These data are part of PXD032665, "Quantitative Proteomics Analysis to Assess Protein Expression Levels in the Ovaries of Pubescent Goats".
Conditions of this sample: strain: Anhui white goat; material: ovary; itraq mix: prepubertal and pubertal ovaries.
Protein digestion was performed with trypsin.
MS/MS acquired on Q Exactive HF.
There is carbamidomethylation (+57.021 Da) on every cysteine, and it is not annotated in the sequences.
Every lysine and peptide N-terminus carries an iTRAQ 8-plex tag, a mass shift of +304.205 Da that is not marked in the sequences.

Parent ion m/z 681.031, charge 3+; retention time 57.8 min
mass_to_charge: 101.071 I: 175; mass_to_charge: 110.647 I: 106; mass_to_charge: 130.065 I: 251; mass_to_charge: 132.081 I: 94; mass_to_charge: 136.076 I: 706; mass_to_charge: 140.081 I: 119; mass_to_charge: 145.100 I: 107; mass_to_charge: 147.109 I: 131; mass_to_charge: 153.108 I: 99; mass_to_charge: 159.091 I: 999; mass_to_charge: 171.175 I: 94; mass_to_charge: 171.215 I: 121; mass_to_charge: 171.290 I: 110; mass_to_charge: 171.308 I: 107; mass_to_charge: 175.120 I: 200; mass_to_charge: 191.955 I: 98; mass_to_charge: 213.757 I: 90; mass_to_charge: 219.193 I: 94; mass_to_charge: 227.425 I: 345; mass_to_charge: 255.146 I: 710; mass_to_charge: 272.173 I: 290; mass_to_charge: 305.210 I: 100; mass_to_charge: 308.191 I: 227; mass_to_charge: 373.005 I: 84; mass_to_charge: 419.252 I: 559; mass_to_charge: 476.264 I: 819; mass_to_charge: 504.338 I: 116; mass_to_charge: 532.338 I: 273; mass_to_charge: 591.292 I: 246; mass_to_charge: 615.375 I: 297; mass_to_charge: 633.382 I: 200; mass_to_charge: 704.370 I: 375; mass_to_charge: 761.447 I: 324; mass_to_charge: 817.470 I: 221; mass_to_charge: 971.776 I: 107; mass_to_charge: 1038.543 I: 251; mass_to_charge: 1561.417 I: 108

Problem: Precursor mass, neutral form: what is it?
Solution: 2040.071 Da, calculated as (m/z − 1.00728) × 3.

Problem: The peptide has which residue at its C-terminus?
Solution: That is arginine (R).

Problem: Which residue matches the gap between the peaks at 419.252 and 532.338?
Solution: Spacing 113.086 -> leucine or isoleucine (L/I), residue mass 113.084.

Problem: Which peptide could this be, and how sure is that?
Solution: NLTQYNWLLDGFPR (prob. 99%)

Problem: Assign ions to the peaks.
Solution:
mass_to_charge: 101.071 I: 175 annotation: imm(Q); mass_to_charge: 110.647 I: 106 annotation: ?; mass_to_charge: 130.065 I: 251 annotation: ?; mass_to_charge: 132.081 I: 94 annotation: ?; mass_to_charge: 136.076 I: 706 annotation: imm(Y); mass_to_charge: 140.081 I: 119 annotation: ?; mass_to_charge: 145.100 I: 107 annotation: ?; mass_to_charge: 147.109 I: 131 annotation: ?; mass_to_charge: 153.108 I: 99 annotation: ?; mass_to_charge: 159.091 I: 999 annotation: imm(W); mass_to_charge: 171.175 I: 94 annotation: ?; mass_to_charge: 171.215 I: 121 annotation: ?; mass_to_charge: 171.290 I: 110 annotation: ?; mass_to_charge: 171.308 I: 107 annotation: ?; mass_to_charge: 175.120 I: 200 annotation: y1; mass_to_charge: 191.955 I: 98 annotation: ?; mass_to_charge: 213.757 I: 90 annotation: ?; mass_to_charge: 219.193 I: 94 annotation: ?; mass_to_charge: 227.425 I: 345 annotation: ?; mass_to_charge: 255.146 I: 710 annotation: y2-NH3; mass_to_charge: 272.173 I: 290 annotation: y2; mass_to_charge: 305.210 I: 100 annotation: cleaved tag; mass_to_charge: 308.191 I: 227 annotation: ?; mass_to_charge: 373.005 I: 84 annotation: ?; mass_to_charge: 419.252 I: 559 annotation: b1; mass_to_charge: 476.264 I: 819 annotation: y4; mass_to_charge: 504.338 I: 116 annotation: a2; mass_to_charge: 532.338 I: 273 annotation: b2; mass_to_charge: 591.292 I: 246 annotation: y5; mass_to_charge: 615.375 I: 297 annotation: b3-H2O; mass_to_charge: 633.382 I: 200 annotation: b3; mass_to_charge: 704.370 I: 375 annotation: y6; mass_to_charge: 761.447 I: 324 annotation: b4; mass_to_charge: 817.470 I: 221 annotation: y7; mass_to_charge: 971.776 I: 107 annotation: ?; mass_to_charge: 1038.543 I: 251 annotation: b6; mass_to_charge: 1561.417 I: 108 annotation: ?